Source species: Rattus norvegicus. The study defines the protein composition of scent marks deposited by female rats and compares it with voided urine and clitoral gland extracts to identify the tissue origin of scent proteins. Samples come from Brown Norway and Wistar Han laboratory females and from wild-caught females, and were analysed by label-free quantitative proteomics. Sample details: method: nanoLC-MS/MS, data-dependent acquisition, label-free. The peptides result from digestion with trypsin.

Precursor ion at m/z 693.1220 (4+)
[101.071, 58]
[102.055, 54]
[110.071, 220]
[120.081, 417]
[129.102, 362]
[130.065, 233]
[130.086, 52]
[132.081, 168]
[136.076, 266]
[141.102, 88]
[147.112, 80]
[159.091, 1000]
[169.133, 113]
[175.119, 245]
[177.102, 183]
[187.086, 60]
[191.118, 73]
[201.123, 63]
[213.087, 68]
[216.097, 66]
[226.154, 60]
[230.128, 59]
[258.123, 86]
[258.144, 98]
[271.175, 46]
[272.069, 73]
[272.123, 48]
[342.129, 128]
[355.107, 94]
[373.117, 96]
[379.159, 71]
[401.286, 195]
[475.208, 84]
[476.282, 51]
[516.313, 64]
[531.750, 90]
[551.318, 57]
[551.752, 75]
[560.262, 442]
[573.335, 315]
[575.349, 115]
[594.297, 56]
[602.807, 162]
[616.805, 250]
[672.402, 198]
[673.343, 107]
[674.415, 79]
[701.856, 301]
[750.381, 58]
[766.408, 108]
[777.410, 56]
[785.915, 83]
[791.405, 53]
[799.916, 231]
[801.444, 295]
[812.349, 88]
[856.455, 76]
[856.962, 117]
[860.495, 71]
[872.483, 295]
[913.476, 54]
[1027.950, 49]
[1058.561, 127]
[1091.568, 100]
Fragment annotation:
159.091,immonium W
560.262,b10^2
573.335,y5
701.856,b13^2
872.483,y8
801.444,y7
616.805,b11^2
175.119,y1
799.916,b15^2
110.071,immonium H
672.402,y6
401.286,y3
342.129,internal PDE
1058.561,y9
856.962,b16^2+i
673.343,b12^2
531.750,b9^2
812.349,b7
258.123,internal WA
475.208,b8^2
856.455,b16^2
551.752,b10-17^2
213.087,internal PD
516.313,y4
230.128,internal WA-28
101.071,a1
750.381,b14^2
102.055,immonium E
791.405,b15-17^2
272.123,internal VGD
271.175,y2-17
ID: QRGPDEEHLGILGPVIWAEVGDIIR - 99%
Calculated mass: 2768.4610 Da
Share of listed intensity explained: 59%
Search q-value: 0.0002
From protein: Ceruloplasmin (Cp, A0A8I6A708)
Location: 437-461
Order taken from the database: Q1-E7